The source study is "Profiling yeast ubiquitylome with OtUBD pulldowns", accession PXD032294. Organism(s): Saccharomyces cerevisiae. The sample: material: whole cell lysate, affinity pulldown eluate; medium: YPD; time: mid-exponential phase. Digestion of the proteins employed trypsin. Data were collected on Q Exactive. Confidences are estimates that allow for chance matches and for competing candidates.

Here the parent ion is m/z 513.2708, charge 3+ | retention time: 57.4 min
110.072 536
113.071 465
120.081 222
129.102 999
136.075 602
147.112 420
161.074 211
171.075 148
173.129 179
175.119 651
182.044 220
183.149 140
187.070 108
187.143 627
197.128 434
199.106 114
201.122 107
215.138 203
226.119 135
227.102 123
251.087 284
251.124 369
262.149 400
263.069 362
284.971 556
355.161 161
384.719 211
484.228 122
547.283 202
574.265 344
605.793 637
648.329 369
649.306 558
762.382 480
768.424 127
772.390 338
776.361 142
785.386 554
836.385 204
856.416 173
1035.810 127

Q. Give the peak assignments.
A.
175.119  y1
262.149  y2
547.283  y5
648.329  y6
785.386  y7
856.416  y8
605.793  y11 2+
215.138  b2
484.228  y9-NH3 2+
197.128  b2-H2O
187.143  a2
355.161  int PEQ
110.072  immonium H

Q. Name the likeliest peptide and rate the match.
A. LTIPEQAHTSPTSR - 99%

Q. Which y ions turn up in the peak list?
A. y1, y2, y5, y6, y7, y8 and y11.

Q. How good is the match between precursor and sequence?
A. The deviation from the calculated m/z of 513.2705 is +0.6 ppm.

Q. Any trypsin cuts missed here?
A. Zero.